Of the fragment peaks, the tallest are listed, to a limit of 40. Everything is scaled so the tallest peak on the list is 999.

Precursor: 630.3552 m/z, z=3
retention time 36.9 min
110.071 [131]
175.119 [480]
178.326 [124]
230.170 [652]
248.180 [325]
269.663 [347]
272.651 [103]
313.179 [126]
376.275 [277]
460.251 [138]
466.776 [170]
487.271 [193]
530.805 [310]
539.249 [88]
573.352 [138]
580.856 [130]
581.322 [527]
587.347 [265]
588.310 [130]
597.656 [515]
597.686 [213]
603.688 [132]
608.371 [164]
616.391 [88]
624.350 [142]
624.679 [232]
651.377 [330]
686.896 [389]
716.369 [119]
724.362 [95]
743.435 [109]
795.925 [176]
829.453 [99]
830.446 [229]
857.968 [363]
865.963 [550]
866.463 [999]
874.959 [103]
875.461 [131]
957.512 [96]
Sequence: [TMT6plex]-SEK[TMT6plex]EQLQALNDR - 0.99
Elemental formula: C74[13C]8H139N21[15N]2O27; Calculated monoisotopic mass: 1888.0420 Da; Error: +0.9 ppm; Intensity explained: 39%; Protein: Neurofilament heavy polypeptide (Nefh, P19246); Residues: 94-105; Taxon: Mus musculus; Neutral mass: 1888.044 Da; Order not shown by the fragments: S1-E4, N10-D11
Ions assigned: 175.119 [y1] | 230.170 [whole tag] | 466.776 [b4++] | 530.805 [b5++] | 587.347 [b6++] | 588.310 [y5] | 624.350 [precursor-H2O+++] | 624.679 [precursor-NH3+++] | 651.377 [b7++] | 686.896 [b8++] | 716.369 [y6] | 743.435 [b9++] | 829.453 [y7] | 857.968 [b11++] | 957.512 [y8]

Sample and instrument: Sampled organism(s): Mus musculus. The sample: strain: C57BL/6J; material: quadriceps muscle; extract: TiO2 phosphopeptide enrichment (acetyl-lysine flow-through); sex: female; mixed groups: young, aged, aged + Corylin, pooled reference. Proteolysis was carried out with trypsin. Spectra from Orbitrap Fusion Lumos.